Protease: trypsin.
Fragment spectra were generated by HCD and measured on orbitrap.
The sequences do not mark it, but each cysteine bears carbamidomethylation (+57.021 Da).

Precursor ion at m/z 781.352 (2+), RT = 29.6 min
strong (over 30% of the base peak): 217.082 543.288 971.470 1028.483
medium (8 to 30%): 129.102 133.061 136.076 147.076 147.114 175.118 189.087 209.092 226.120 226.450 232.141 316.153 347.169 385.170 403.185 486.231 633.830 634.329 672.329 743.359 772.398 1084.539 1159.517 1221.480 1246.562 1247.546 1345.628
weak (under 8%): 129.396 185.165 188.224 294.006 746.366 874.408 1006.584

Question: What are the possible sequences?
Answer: SEVSMGPMAEPVDGR (0.99)

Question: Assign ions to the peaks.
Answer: 175.12 = y1; 232.14 = y2; 347.17 = y3; 543.29 = y5; 672.33 = y6; 743.36 = y7; 874.41 = y8; 971.47 = y9; 486.23 = y9++; 1028.48 = y10; 1159.52 = y11; 1246.56 = y12; 1345.63 = y13; 217.08 = b2; 316.15 = b3; 403.19 = b4; 385.17 = b4-H2O; 189.09 = a2

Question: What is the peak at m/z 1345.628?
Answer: The ion y13 gives the peak at m/z 1345.628; it corresponds to the last 13 residues (VSMGPMAEPVDGR), charge 1+.

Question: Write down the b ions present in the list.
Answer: b2, b3 and b4.